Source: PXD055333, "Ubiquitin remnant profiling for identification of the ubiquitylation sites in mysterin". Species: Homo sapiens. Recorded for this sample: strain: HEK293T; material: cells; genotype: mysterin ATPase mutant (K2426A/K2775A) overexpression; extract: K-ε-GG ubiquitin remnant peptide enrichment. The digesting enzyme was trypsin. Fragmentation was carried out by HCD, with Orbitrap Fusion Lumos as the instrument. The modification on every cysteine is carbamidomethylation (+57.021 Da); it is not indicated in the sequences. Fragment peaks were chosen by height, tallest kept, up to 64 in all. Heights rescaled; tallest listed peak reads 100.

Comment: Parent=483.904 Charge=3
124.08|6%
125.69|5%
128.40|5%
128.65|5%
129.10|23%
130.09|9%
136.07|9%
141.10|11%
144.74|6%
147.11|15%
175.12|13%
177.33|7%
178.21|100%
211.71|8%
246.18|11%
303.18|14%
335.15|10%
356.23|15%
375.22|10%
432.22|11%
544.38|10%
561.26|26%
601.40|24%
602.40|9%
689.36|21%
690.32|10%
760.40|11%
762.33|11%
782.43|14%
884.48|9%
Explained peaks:
175.12	y(1)
303.18	y(2)
356.23	b(2)
432.22	y(3)
561.26	y(4)
689.36	b(5)
690.32	y(5)
760.40	b(6)
Proposed sequence: K[+114.0429]LFADAEEEQR, 0.99
Species: Homo sapiens | Stretches of unproven order: K1-L2, F3-D5